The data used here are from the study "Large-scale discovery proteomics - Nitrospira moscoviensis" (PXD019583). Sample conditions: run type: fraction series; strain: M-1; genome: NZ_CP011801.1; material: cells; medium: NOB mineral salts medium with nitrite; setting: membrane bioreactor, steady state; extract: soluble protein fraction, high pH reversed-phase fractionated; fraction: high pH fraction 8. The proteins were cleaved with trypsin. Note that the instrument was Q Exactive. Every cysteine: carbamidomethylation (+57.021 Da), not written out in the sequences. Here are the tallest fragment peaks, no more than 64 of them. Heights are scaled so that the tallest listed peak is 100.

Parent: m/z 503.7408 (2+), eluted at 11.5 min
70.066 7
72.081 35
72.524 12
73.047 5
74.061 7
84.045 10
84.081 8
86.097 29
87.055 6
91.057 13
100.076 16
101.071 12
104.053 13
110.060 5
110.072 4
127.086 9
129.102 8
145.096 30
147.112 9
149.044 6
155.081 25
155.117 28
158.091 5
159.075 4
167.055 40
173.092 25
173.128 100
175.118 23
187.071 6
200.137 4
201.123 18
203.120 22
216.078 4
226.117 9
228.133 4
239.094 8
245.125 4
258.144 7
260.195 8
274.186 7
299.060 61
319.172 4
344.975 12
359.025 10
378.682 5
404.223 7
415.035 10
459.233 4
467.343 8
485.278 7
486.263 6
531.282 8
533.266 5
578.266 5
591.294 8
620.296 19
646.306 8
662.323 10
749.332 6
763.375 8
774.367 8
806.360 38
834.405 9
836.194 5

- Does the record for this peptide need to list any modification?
  Nope.

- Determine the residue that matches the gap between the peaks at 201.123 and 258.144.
  The spacing of 57.021 matches glycine (G), whose residue mass is 57.021.

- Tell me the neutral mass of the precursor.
  1005.467 Da = 2 × (m/z − 1.00728).

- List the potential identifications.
  - SLGESETGAR [99%]

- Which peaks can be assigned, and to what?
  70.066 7 ?
72.081 35 ?
72.524 12 ?
73.047 5 ?
74.061 7 Imm-T
84.045 10 Imm-E-H2O
84.081 8 ?
86.097 29 Imm-L/I
87.055 6 ?
91.057 13 ?
100.076 16 ?
101.071 12 ?
104.053 13 ?
110.060 5 ?
110.072 4 ?
127.086 9 ?
129.102 8 ?
145.096 30 ?
147.112 9 ?
149.044 6 ?
155.081 25 ?
155.117 28 ?
158.091 5 y1-NH3
159.075 4 ?
167.055 40 ?
173.092 25 ?
173.128 100 a2
175.118 23 y1
187.071 6 ?
200.137 4 ?
201.123 18 b2
203.120 22 ?
216.078 4 ?
226.117 9 ?
228.133 4 ?
239.094 8 ?
245.125 4 ?
258.144 7 b3
260.195 8 ?
274.186 7 ?
299.060 61 ?
319.172 4 ?
344.975 12 ?
359.025 10 ?
378.682 5 ?
404.223 7 y4
415.035 10 ?
459.233 4 ?
467.343 8 ?
485.278 7 ?
486.263 6 ?
531.282 8 ?
533.266 5 y5
578.266 5 ?
591.294 8 ?
620.296 19 y6
646.306 8 ?
662.323 10 ?
749.332 6 y7
763.375 8 ?
774.367 8 ?
806.360 38 y8
834.405 9 ?
836.194 5 ?

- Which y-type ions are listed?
  y1, y4, y5, y6, y7 and y8.

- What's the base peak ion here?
  The peak at m/z 173.128 belongs to a2, i.e. the first 2 residues (SL), charge 1+, minus CO.

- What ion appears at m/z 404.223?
  The peak at m/z 404.223 belongs to y4, i.e. the last 4 residues (TGAR), charge 1+.